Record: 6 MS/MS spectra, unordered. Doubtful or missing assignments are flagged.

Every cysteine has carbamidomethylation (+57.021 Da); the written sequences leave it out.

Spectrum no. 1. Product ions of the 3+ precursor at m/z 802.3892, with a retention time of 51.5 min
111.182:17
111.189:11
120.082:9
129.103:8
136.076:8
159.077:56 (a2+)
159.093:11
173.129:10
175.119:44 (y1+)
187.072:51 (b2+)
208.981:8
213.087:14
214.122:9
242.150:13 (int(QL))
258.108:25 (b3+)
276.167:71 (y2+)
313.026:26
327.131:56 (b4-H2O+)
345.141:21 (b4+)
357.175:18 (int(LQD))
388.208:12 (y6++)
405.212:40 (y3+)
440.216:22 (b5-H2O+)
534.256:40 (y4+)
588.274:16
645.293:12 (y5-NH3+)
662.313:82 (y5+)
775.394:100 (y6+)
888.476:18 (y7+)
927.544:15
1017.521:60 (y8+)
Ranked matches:
* DAASLESQLQDTQELLQEETR as its M+1 isotope, good
PTMs: none

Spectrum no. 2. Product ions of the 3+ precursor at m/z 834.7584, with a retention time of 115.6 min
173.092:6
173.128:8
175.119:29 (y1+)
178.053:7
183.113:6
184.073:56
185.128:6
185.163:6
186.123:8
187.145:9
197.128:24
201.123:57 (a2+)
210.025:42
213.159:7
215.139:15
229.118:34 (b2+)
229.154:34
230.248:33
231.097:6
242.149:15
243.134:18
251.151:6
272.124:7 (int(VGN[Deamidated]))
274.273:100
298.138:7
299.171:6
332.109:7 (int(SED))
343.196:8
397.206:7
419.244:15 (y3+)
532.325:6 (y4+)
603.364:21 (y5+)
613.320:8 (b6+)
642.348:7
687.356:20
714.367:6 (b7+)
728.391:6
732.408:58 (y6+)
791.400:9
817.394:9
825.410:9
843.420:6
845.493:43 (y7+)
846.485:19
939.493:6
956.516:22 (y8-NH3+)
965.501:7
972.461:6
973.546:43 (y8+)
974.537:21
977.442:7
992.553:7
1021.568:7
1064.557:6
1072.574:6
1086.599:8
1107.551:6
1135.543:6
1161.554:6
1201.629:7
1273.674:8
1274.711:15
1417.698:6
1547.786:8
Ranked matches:
* DIVGN[Deamidated]LTELESEDIQIEALLMR, firm
PTMs: deamidation on N5

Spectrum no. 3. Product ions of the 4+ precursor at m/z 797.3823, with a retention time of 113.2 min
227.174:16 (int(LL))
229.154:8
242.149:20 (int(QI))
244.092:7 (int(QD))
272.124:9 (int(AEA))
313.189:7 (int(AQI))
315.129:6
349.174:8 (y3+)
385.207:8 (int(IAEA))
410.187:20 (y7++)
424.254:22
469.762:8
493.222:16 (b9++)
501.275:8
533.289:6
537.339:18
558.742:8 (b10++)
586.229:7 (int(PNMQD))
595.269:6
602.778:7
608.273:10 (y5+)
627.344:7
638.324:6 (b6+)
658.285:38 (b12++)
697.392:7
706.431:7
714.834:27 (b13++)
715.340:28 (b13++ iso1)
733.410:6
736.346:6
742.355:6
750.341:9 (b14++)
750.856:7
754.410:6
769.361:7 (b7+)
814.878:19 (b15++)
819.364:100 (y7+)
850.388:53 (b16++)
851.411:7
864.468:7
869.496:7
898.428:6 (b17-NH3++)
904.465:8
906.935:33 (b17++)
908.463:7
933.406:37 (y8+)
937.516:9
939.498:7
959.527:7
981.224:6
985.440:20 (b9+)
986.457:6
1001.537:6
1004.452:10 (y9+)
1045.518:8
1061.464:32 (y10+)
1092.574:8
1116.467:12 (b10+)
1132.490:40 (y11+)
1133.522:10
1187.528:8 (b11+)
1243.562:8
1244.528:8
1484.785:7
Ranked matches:
* KHSADVMSEMAQIAEALLQAGANPNMQDSK as its M+1 isotope, good
PTMs: none

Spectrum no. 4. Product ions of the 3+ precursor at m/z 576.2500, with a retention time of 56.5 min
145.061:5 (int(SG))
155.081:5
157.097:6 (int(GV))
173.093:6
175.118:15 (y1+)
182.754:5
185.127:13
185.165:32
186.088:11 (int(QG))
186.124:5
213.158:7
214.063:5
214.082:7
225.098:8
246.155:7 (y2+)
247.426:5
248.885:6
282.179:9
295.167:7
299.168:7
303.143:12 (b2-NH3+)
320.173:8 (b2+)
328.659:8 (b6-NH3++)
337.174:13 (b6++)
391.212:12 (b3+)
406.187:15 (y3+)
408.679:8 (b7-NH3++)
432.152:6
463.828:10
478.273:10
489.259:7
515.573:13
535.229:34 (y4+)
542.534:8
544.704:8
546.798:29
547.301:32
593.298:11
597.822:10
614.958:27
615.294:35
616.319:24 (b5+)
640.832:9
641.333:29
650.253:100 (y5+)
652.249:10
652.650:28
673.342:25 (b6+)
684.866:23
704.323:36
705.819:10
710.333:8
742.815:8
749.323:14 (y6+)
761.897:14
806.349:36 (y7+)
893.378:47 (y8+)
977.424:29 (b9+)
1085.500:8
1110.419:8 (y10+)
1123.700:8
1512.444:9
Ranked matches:
* YRAPQGCSGVDECAR as its M+1 isotope, good
PTMs: only the fixed ones

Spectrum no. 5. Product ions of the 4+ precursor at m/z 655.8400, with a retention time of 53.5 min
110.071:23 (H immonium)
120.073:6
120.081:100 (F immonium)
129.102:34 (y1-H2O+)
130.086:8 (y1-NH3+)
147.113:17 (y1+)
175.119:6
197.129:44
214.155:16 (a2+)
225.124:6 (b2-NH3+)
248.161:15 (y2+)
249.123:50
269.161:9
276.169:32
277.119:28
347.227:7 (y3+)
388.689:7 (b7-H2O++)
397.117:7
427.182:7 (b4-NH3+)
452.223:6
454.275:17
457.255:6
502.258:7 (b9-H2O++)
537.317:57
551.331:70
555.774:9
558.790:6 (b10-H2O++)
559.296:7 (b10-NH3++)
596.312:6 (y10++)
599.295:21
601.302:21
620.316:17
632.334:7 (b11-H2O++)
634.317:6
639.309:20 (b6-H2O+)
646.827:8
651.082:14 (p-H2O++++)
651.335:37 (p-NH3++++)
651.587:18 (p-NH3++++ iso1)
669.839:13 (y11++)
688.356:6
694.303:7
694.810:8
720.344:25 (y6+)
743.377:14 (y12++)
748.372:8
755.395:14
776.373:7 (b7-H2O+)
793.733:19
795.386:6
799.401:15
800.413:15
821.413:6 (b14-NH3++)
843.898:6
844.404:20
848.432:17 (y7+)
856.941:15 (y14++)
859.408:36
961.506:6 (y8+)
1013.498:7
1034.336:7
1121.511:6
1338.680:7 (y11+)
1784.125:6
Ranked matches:
* QIDSVNHINLFFTELKEEDVTK as its M+1 isotope, good
PTMs: none

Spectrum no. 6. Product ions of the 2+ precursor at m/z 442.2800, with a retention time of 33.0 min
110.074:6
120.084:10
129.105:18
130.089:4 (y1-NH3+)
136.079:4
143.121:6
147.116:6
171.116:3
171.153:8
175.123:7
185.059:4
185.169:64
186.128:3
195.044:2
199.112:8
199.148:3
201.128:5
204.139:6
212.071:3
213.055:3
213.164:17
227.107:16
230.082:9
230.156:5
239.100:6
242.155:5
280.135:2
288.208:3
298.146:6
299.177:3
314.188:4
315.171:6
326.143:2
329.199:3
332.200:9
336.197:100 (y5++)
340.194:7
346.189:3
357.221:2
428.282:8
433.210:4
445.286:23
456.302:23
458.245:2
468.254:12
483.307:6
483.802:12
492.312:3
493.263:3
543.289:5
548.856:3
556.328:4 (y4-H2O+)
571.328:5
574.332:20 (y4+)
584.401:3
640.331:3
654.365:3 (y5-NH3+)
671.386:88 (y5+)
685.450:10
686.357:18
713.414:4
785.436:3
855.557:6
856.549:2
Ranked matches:
* VIPRDRK, tentative

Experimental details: Taxon: Homo sapiens. Enzyme: trypsin. Fragmented using HCD.